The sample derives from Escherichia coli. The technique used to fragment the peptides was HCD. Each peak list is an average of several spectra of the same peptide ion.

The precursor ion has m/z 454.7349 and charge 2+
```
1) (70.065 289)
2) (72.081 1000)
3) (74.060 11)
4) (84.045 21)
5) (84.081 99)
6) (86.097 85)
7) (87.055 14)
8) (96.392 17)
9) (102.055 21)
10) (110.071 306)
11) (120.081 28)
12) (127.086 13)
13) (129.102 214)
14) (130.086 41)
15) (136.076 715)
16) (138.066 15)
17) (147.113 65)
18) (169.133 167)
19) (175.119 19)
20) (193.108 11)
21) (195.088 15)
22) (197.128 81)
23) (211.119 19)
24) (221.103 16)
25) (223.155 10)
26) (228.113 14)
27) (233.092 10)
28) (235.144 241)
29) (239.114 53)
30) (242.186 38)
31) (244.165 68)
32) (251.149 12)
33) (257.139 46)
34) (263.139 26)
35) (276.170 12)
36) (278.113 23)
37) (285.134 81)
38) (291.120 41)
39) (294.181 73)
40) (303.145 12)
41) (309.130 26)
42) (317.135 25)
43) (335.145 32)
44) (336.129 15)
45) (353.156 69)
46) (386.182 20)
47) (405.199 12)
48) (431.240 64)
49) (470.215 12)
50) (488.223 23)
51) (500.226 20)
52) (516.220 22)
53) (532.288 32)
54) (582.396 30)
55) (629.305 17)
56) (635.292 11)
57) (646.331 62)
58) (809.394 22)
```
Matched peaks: 147.113: y1 +K, 294.181: y2 +F, 431.240: y3 +H, 532.288: y4 +T, 646.331: y5 +N, 809.394: y6 +Y, 405.199: y6^2, 263.139: b2 +VY, 129.102: y1-H2O, 130.086: y1-NH3, 276.170: y2-H2O, 629.305: y5-NH3, 235.144: a2, 211.119: TH-CO internal, 221.103: TH-H2O internal, 239.114: TH internal, 257.139: HF-CO internal, 278.113: YN internal, 285.134: HF internal, 335.145: NTH-H2O internal, 353.156: NTH internal, 386.182: THF internal, 500.226: NTHF internal, 516.220: YNTH internal, 72.081: imm. V, 74.060: imm. T, 84.081: imm. K-NH3, 87.055: imm. N, 110.071: imm. H, 120.081: imm. F, 136.076: imm. Y
Proposed peptides:
1) VYNTHFK (very high, 99%)
PTMs: none | Elemental formula: C43H61N11O11 | Calculated mass: 907.4552 Da | Intensity explained: 76% | Species: Escherichia coli | Residues whose order the peaks leave open: none